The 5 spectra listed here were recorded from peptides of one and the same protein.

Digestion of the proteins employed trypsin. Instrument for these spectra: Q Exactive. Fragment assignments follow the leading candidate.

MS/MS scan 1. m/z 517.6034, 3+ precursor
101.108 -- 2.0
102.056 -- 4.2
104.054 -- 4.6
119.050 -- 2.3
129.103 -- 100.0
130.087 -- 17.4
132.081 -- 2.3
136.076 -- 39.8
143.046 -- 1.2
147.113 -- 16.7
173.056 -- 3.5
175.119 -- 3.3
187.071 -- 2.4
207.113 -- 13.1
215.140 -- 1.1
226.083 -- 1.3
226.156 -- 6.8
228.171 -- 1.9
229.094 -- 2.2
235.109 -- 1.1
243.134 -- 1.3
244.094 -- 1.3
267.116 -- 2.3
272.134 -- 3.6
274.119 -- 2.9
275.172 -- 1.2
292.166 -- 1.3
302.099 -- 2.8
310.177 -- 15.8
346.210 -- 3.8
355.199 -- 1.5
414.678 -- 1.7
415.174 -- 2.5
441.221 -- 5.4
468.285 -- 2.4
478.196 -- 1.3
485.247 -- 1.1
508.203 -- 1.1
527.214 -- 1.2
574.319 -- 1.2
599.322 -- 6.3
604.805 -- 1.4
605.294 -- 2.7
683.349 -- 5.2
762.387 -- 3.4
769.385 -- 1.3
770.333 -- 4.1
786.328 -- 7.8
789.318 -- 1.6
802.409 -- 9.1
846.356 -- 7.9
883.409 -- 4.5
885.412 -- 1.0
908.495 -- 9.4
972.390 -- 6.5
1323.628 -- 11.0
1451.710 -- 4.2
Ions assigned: 147.113 y1 +K, 310.177 y2 +Y, 441.221 y3 +M, 683.349 y5 +EI, 908.495 y7 +PK, 604.805 y10++ +GEN, 1323.628 y11 +D, 1451.710 y12 +K, 228.171 b2 +VK, 129.103 y1-H2O, 130.087 y1-NH3, 292.166 y2-H2O, 302.099 internal-DGE, 355.199 internal-PKE, 468.285 internal-PKEI, 599.322 internal-PKEIM, 762.387 internal-PKEIMY, 101.108 K immonium, 102.056 E immonium, 104.054 M immonium, 136.076 Y immonium
Sequence: VKDGENPKEIMYK 99%

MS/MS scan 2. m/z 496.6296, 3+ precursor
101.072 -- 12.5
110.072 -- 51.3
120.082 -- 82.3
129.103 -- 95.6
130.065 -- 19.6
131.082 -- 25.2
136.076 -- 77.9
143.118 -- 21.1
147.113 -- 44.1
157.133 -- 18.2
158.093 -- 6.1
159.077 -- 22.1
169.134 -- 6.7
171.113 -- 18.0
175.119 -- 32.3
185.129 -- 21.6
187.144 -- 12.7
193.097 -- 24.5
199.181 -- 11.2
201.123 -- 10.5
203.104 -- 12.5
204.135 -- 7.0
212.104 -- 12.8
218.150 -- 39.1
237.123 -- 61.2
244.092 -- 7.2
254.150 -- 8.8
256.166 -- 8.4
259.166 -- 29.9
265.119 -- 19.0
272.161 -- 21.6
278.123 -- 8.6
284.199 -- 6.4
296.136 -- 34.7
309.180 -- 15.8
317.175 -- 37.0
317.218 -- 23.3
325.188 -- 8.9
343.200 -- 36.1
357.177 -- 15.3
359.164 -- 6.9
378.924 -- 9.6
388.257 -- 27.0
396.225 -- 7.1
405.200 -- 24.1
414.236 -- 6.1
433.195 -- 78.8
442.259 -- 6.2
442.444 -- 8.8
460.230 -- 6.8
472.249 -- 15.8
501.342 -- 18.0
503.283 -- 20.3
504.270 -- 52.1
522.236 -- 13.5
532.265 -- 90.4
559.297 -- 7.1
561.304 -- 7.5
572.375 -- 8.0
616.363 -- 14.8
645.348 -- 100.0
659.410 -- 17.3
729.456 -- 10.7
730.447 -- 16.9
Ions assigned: 147.113 y1 +K, 218.150 y2 +A, 317.218 y3 +V, 388.257 y4 +A, 501.342 y5 +L, 572.375 y6 +A, 659.410 y7 +S, 730.447 y8 +A, 159.077 b2 +SA, 296.136 b3 +H, 433.195 b4 +H, 532.265 b5 +V, 645.348 b6 +L, 129.103 y1-H2O, 201.123 y2-NH3, 278.123 b3-H2O, 131.082 a2, 405.200 a4, 504.270 a5, 254.150 internal-LAS-H2O, 256.166 internal-ALA, 272.161 internal-LAS, 284.199 internal-LAV, 343.200 internal-LASA, 110.072 H immonium
Sequence: SAHHVLLASALAVAK 99%

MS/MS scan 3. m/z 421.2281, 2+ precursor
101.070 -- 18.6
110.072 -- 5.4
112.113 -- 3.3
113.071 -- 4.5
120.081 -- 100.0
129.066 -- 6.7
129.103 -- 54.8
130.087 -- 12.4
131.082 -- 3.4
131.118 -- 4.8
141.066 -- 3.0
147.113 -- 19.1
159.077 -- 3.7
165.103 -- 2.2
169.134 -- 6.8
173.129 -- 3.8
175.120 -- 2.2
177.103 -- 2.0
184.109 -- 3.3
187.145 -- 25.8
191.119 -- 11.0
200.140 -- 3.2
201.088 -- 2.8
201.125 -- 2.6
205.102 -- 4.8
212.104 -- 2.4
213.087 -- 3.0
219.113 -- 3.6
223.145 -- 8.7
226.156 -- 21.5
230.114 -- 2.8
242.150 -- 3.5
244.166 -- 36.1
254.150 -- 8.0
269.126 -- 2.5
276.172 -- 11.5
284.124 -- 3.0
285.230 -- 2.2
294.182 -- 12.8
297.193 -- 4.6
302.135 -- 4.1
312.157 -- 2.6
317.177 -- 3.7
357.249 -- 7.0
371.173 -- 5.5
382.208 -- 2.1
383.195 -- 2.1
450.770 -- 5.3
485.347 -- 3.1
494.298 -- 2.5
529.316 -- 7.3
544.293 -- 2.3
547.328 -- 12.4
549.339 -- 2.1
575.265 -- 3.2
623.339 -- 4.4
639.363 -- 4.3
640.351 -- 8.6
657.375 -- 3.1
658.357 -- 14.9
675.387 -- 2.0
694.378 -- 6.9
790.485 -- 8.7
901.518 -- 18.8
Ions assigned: 147.113 y1 +K, 294.182 y2 +F, 494.298 y4 +TV, 623.339 y5 +E, 694.378 y6 +A, 219.113 b2 +FA, 129.103 y1-H2O, 130.087 y1-NH3, 276.172 y2-H2O, 191.119 a2, 284.124 internal-AET-H2O, 302.135 internal-AET, 120.081 F immonium
Sequence: FAETVFK 99%
Likely also present: AGTIQGTFKLPK/3 at m/z 420.92, with 129.066 b2, 230.114 b3, 244.166 y2, 357.249 y3, 485.347 y4, 790.485 y7

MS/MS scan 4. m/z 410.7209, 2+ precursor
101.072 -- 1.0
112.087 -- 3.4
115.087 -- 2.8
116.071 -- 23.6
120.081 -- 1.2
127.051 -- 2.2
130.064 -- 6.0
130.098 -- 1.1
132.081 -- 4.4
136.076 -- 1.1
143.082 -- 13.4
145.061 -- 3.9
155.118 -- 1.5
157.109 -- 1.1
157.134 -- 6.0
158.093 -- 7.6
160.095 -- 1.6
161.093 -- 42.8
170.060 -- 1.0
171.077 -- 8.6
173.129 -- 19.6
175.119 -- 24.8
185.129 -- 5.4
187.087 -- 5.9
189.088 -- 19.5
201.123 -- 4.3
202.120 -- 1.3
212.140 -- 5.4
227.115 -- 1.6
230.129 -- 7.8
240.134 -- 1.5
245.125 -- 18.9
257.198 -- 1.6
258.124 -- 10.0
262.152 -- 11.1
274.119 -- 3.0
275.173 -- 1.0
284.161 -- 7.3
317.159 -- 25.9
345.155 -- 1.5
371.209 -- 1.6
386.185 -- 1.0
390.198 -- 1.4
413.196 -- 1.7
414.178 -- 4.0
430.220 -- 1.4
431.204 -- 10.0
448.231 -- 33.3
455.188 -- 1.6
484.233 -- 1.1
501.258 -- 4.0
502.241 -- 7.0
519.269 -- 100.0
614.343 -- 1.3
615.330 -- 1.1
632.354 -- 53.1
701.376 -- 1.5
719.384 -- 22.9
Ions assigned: 175.119 y1 +R, 262.152 y2 +S, 448.231 y3 +W, 519.269 y4 +A, 632.354 y5 +I, 719.384 y6 +S, 189.088 b2 +TS, 157.109 y1-H2O, 158.093 y1-NH3, 245.125 y2-NH3, 430.220 y3-H2O, 431.204 y3-NH3, 501.258 y4-H2O, 502.241 y4-NH3, 614.343 y5-H2O, 615.330 y5-NH3, 701.376 y6-H2O, 171.077 b2-H2O, 284.161 b3-H2O, 161.093 a2, 157.134 internal-IA-CO, 173.129 internal-SI-CO, 185.129 internal-IA, 201.123 internal-SI, 230.129 internal-AW-CO, 258.124 internal-AW, 274.119 internal-WS, 345.155 internal-AWS, 371.209 internal-IAW, 112.087 R-NH3 immonium
Sequence: TSIAWSR 99%

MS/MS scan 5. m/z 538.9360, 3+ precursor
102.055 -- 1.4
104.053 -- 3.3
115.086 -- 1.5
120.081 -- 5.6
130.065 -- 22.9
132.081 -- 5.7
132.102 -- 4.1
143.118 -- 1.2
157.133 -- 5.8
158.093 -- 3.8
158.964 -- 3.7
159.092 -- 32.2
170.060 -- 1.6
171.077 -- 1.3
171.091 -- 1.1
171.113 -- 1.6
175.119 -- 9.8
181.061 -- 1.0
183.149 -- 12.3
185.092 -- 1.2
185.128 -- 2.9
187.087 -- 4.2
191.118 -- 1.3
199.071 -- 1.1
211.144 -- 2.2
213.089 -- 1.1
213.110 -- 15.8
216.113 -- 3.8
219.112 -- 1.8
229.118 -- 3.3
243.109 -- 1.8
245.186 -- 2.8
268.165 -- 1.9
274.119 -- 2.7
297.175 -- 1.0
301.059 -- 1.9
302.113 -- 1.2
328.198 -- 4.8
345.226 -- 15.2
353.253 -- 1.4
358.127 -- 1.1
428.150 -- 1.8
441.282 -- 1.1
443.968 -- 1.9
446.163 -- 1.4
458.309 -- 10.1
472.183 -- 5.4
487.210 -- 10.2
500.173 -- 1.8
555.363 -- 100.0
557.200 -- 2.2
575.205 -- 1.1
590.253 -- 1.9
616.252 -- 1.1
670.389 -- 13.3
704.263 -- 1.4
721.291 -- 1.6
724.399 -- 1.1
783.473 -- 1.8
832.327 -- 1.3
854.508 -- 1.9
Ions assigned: 175.119 y1 +R, 345.226 y3 +GL, 458.309 y4 +I, 555.363 y5 +P, 670.389 y6 +D, 783.473 y7 +I, 854.508 y8 +A, 575.205 b5, 832.327 b7 +WA, 158.093 y1-NH3, 328.198 y3-NH3, 441.282 y4-NH3, 199.071 b2-H2O, 500.173 b4-H2O, 557.200 b5-H2O, 102.055 a1, 143.118 internal-IG-CO, 157.133 internal-AI-CO, 171.113 internal-IG, 183.149 internal-PI-CO, 185.092 internal-DP-CO, 185.128 internal-AI, 211.144 internal-PI, 213.089 internal-DP, 229.118 internal-ID, 268.165 internal-PIG, 274.119 internal-DW-CO, 302.113 internal-DW, 159.092 W immonium
Sequence: ESDWGWAIDPIGLR 99%

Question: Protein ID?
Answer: 6-phospho-beta-glucosidase (bglA, A0A0B7GVP2, Treponema phagedenis).

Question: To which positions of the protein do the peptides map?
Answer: TSIAWSR (83-89), FAETVFK (153-159), VKDGENPKEIMYK (194-206), SAHHVLLASALAVAK (207-221), ESDWGWAIDPIGLR (344-357).

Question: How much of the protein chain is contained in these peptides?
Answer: In residues: 56 of 477, or 12%.